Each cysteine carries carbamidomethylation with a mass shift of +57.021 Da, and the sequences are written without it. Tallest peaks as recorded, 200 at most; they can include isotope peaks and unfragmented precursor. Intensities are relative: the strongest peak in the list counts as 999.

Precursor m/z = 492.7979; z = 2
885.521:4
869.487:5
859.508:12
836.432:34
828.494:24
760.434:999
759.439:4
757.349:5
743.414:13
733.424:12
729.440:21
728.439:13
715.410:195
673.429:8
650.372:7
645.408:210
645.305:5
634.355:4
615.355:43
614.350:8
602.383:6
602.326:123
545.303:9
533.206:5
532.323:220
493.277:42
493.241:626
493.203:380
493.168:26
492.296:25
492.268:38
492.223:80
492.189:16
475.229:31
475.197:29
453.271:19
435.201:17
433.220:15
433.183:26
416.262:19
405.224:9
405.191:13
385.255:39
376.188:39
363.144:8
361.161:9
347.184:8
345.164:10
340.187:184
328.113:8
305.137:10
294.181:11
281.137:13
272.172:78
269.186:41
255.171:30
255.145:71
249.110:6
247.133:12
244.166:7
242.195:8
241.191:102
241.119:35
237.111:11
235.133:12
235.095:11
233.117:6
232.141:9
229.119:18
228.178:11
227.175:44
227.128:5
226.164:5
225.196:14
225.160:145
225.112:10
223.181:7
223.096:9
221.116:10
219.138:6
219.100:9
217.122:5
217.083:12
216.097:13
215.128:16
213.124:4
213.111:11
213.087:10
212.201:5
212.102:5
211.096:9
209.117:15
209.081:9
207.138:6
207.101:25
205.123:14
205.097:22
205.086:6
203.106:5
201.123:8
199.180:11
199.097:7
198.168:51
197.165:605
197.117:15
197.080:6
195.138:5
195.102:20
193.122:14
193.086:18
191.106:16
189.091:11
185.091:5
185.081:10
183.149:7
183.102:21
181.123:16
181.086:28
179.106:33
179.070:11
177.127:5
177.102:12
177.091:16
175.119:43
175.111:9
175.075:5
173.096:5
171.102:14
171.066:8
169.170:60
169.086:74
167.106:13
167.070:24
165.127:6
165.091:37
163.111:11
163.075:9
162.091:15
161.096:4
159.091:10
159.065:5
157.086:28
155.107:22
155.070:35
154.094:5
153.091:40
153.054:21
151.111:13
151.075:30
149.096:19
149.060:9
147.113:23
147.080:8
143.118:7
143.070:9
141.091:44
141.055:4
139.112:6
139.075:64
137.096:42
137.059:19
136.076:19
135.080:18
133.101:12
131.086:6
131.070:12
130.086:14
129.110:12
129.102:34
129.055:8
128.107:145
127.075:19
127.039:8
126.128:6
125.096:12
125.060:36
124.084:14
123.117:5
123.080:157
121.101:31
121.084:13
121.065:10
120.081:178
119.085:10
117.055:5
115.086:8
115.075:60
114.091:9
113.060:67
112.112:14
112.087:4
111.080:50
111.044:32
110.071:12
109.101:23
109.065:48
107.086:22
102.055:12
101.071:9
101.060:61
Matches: {"(+26.02)-VVDIFIPR": "85%"}
Calculated mass: 983.5804 Da; Error: +0.9 ppm; Bond coverage: 7 of 7; Residues the ladder does not order: none
Assignments:
ion	m/z
y6	760.434
a2	197.165
y4	532.323
y5	645.408
b3	340.187
immonium F	120.081
b2	225.160
y2	272.172
y2-NH3	255.145
a2 isotope	198.168
y1	175.119
y3	385.255
int(DIF)	376.188
b4	453.271
int(DI)	229.119
immonium F isotope	121.084
y6-NH3	743.414
y7	859.508
int(DI-CO)	201.123
b2 isotope	226.164
immonium R-NH3	112.087

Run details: The sample is from Nicotiana benthamiana. Experimental condition: material: leaf nuclear fractions and isolated Cajal bodies; extract: fluorescence-activated sorted nuclei and particles, crosslink reversed; method: label-free, Orbitrap Exploris 480, top20 HCD; pooled peak list. The enzyme used for digestion was trypsin. The peak lists were processed by MaxQuant, which moves fragments of known charge to their 1+ m/z.